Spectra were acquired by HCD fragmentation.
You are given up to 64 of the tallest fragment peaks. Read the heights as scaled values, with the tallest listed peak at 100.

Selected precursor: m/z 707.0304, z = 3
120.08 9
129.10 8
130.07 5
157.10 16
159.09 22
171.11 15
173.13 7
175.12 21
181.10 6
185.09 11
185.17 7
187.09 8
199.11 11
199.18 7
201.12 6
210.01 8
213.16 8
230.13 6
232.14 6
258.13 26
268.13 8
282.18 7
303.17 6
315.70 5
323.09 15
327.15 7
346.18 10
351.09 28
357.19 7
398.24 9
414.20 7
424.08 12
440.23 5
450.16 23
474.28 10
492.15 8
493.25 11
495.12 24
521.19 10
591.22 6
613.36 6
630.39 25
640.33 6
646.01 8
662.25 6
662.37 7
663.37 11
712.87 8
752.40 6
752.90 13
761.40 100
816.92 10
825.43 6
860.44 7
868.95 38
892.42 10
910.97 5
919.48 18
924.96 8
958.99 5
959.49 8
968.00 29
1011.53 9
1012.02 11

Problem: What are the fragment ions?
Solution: 157.10 = a(2), 159.09 = Imm-W, 171.11 = internal PT-CO, 173.13 = internal SL-CO, 175.12 = y(1), 181.10 = internal PT-H2O, 185.09 = b(2), 185.17 = internal LV-CO, 199.11 = internal PT, 201.12 = internal SL, 213.16 = internal LV, 315.70 = y(4)^2, 414.20 = internal PTSQ, 474.28 = y(3), 613.36 = y(4)-NH3, 630.39 = y(4), 712.87 = y(12)^2, 752.40 = y(13)-H2O^2, 752.90 = y(13)-NH3^2, 761.40 = y(13)^2, 816.92 = y(14)-NH3^2, 825.43 = y(14)^2, 860.44 = y(15)-NH3^2, 868.95 = y(15)^2, 910.97 = y(16)-NH3^2, 919.48 = y(16)^2, 958.99 = y(17)-H2O^2, 959.49 = y(17)-NH3^2, 968.00 = y(17)^2

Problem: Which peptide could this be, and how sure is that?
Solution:
1. PSPTSQPGGHESLVDRWIR (confidence 99%)